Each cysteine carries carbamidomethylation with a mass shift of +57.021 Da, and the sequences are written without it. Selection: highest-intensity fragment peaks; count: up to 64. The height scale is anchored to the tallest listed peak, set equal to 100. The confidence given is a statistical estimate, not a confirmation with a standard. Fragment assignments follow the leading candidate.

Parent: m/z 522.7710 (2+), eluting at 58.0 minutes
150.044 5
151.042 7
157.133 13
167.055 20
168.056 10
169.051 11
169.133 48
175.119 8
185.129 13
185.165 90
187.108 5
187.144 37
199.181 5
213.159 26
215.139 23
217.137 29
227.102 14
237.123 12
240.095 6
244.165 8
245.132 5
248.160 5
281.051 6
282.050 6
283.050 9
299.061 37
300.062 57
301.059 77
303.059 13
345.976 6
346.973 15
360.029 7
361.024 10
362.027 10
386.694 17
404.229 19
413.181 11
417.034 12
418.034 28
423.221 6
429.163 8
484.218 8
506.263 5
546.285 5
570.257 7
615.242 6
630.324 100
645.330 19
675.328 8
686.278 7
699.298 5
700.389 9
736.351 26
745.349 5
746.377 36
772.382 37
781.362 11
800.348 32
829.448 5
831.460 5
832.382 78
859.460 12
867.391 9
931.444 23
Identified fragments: 630.324 y5 | 185.165 a2 | 832.382 y7 | 213.159 b2 | 931.444 y8 | 404.229 y3 | 413.181 PEW internal | 429.163 SDPE internal | 484.218 PEWA internal | 745.349 y6
Leading candidate: IVSDPEWAK [very high]
Modifications: none
Chemical formula: C48H73N11O15
Theoretical neutral mass: 1043.5288 Da
Precursor mass error: -1.3 ppm
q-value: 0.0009
Protein match: Myo-inositol-1-phosphate synthase GAPDH-like domain-containing protein (aq_1763, O67641)
Location: 169-177
Order not shown by the fragments: P5-E6, W7-K9

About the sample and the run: Material from Aquifex aeolicus was analysed. Experimental condition: strain: VF5; material: cells; medium: SME mineral medium with thiosulfate under H2/CO2; time: late exponential phase; extract: total protein extract (5% SDS), S-Trap digestion. Digest: trypsin. Fragmentation by HCD; spectra measured on Q Exactive.